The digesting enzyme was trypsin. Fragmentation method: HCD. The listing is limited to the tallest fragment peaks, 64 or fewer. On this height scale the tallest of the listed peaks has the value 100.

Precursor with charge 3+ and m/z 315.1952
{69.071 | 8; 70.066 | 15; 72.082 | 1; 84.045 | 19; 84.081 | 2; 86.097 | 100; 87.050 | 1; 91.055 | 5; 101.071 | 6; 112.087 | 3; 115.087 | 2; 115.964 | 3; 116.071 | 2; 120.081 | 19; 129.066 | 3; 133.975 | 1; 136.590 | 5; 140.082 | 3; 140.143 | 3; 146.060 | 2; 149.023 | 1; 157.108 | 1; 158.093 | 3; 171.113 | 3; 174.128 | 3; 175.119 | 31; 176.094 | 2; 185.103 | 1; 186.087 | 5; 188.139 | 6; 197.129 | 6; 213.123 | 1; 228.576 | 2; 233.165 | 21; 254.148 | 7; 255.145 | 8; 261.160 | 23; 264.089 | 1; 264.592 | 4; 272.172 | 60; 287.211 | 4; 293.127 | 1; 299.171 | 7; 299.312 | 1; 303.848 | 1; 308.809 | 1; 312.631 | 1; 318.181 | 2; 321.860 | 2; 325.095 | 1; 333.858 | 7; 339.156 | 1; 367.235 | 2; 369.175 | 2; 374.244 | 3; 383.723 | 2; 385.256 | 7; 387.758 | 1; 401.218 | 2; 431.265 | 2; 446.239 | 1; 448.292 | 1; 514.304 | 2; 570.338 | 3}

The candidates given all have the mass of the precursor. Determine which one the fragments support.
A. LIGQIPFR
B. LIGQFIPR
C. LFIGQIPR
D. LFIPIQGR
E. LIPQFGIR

Choice C, LFIGQIPR. Matched b and y ions: 1 for A, 4 for B, 8 for C, 4 for D and 1 for E.

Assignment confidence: 0.99
Labelled peaks: 175.119 [y1+], 272.172 [y2+], 136.590 [y2++], 385.256 [y3+], 570.338 [y5+], 261.160 [b2+], 374.244 [b3+], 431.265 [b4+], 157.108 [y1-H2O+], 158.093 [y1-NH3+], 255.145 [y2-NH3+], 233.165 [a2+], 171.113 [int(IG)], 186.087 [int(GQ)], 299.171 [int(IGQ)], 318.181 [int(FIG)], 446.239 [int(FIGQ)], 70.066 [Imm-P], 84.045 [Imm-Q-NH3], 86.097 [Imm-L/I], 101.071 [Imm-Q], 112.087 [Imm-R-NH3], 120.081 [Imm-F]